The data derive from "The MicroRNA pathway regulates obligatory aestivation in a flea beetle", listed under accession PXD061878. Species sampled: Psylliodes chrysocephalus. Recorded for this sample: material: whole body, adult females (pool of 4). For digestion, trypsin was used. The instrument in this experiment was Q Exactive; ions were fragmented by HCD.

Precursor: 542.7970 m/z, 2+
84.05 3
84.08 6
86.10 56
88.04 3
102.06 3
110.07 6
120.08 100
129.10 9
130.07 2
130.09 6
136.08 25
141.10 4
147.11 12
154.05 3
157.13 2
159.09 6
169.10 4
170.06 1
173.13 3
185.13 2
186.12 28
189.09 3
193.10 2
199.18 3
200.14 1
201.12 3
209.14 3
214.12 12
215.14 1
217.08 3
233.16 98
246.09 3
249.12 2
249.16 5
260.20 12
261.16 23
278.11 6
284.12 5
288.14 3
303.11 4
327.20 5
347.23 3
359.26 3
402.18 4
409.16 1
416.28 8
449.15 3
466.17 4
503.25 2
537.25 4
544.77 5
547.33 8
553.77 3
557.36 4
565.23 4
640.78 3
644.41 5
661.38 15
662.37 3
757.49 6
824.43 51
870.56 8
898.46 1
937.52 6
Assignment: FLYNMGVLK (confidence 0.99)
Calculated mass: 1083.5787 Da | Explained intensity: 73% | From protein: Uncharacterized protein (PSYICH_LOCUS1579, A0A9P0CEA1) | Organism: Psylliodes chrysocephalus
Explained peaks: 84.08 [imm(K-NH3)], 86.10 [imm(L/I)], 120.08 [imm(F)], 129.10 [y1-H2O], 130.09 [y1-NH3], 136.08 [imm(Y)], 147.11 [y1], 233.16 [a2], 246.09 [int NM], 260.20 [y2], 261.16 [b2], 278.11 [int YN], 288.14 [int MGV], 303.11 [int NMG], 359.26 [y3], 402.18 [int NMGV], 409.16 [int YNM], 416.28 [y4], 466.17 [int YNMG], 547.33 [y5], 661.38 [y6], 824.43 [y7], 937.52 [y8]